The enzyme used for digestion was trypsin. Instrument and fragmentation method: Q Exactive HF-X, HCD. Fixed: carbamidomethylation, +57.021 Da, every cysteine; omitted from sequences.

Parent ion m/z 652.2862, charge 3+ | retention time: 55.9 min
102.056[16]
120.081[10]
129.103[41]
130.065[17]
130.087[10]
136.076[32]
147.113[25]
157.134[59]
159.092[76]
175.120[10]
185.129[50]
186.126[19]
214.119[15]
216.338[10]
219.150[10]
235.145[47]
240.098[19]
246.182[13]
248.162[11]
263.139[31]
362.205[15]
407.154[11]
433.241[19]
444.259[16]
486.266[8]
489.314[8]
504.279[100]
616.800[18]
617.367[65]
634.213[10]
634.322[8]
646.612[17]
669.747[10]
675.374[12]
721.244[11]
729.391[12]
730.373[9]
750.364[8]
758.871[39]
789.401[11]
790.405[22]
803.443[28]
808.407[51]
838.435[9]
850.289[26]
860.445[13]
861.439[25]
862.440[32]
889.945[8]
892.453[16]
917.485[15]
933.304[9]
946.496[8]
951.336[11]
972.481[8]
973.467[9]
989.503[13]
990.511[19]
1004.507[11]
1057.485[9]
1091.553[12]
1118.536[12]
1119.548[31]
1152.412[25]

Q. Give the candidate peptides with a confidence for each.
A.
* KCDDDSETSNWIAANTK 99%

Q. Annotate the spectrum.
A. imm. E = 102.056; y1-H2O = 129.103; y1-NH3 = 130.087; y1 = 147.113; imm. W = 159.092; y2 = 248.162; y3 = 362.205; y4 = 433.241; y5-H2O = 486.266; y5 = 504.279; y6 = 617.367; b5 = 634.213; p-NH3+++ = 646.612; b11++ = 669.747; b6 = 721.244; y7 = 803.443; b7 = 850.289; y8 = 917.485; b8 = 951.336; b10 = 1152.412

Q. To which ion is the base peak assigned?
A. Peak m/z 504.279 -> y5: the last 5 residues (AANTK), charge 1+.

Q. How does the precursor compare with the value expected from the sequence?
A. Calculated m/z: 652.2864; error: -0.3 ppm.

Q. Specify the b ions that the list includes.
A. b5, b6, b7, b8, b10 and b11.